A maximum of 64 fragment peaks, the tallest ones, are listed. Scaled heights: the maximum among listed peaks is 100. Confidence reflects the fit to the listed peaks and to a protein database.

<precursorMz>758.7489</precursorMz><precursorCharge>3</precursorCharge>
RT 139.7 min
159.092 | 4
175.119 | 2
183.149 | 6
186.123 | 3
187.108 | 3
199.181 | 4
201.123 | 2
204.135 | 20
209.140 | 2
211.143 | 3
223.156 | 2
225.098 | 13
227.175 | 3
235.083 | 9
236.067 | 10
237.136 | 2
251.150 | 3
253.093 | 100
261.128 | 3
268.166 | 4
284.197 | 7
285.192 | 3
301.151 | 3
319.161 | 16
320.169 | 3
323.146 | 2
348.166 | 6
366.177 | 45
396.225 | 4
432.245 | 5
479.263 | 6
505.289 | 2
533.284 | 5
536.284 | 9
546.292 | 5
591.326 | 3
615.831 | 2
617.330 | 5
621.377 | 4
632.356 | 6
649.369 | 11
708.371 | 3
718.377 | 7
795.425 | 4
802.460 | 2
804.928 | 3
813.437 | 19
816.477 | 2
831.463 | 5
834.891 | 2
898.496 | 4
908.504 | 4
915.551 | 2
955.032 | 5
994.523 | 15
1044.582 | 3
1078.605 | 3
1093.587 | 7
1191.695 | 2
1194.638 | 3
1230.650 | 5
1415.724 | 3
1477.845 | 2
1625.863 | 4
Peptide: DHILGLPIGQHVYLTANIDGK (99%)
PTMs: none; Bonds covered: 16 of 20; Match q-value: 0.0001; Organism: Caenorhabditis elegans; Order taken from the database: D1-H2, P7-I8, G9-Q10, G20-K21
What each peak is:
b_2: 253.09
b_3: 366.18
y_2: 204.14
y_15++: 813.44
y_3: 319.16
y_9: 994.52
a_2: 225.10
b_6: 649.37
b_2-H2O: 235.08
b_5: 536.28
y_10: 1093.59
int(ILG): 284.20
y_7: 718.38
int(LP-CO): 183.15
b_4: 479.26
b_3-H2O: 348.17
b_12-NH3++: 632.36
y_11: 1230.65
y_6: 617.33
y_4: 432.25
y_8: 831.46
y_5: 546.29
y_18++: 955.03
int(PIGQH): 533.28
int(GLP): 268.17
int(IL-CO): 199.18
int(PIGQ): 396.23
y_17++: 898.50
a_6: 621.38
y_15: 1625.86
y_13: 1415.72
y_2-H2O: 186.12
y_15-NH3++: 804.93
int(IL): 227.18
b_10: 1044.58
int(LP): 211.14
y_13++: 708.37
b_11++: 591.33
y_2-NH3: 187.11
int(HI): 251.15
y_3-H2O: 301.15
y_11++: 615.83
int(HI-CO): 223.16
int(HV-CO): 209.14
int(GQH): 323.15
int(HV): 237.14

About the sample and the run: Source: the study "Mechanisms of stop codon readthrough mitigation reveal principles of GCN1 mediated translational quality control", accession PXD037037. Species listed for the study: Caenorhabditis elegans and Homo sapiens. The enzyme used for digestion was trypsin. Precursors were fragmented using HCD; instrument: Q Exactive HF.